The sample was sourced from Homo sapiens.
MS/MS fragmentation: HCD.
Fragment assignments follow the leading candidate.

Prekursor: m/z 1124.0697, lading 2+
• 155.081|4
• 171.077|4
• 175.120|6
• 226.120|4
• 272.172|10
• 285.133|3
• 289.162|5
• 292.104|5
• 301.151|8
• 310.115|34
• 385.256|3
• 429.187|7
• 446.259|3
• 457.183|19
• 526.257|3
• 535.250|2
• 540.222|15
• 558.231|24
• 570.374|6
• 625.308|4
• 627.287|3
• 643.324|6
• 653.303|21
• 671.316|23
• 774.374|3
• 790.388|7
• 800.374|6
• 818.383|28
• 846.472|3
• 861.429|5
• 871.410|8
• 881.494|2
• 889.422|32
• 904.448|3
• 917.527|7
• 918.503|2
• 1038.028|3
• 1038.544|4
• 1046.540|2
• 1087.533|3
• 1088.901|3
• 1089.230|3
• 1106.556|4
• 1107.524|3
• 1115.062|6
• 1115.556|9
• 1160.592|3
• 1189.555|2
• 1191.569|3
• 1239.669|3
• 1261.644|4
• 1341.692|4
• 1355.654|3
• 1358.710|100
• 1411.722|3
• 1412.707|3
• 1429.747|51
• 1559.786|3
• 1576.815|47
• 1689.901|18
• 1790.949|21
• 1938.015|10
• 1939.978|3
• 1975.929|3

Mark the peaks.
y(5) at 570.374, y(8) +AFE at 917.527, y(12) at 1358.710, y(13) +A at 1429.747, y(14) +F at 1576.815, y(15) +L at 1689.901, y(16) +T at 1790.949, y(17) +F at 1938.015, b(3) +DGH at 310.115, b(4) +F at 457.183, b(5) +T at 558.231, b(6) +L at 671.316, b(7) +F at 818.383, b(8) +A at 889.422, y(12)-NH3 at 1341.692, y(13)-NH3 at 1412.707, y(14)-NH3 at 1559.786, b(3)-H2O at 292.104, b(5)-H2O at 540.222, b(6)-H2O at 653.303, b(7)-H2O at 800.374, b(8)-H2O at 871.410, a(4) at 429.187, a(6) at 643.324, a(7) at 790.388, a(8) at 861.429, parent-H2O²⁺ at 1115.062, parent-NH3²⁺ at 1115.556, internal-HF at 285.133

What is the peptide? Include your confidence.
#1 DGHFTLFAPTNEAFEKLPRG	0.99

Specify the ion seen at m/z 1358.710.
m/z 1358.710 is assigned as y(12), that is, the last 12 residues (PTNEAFEKLPRG), charge 1+.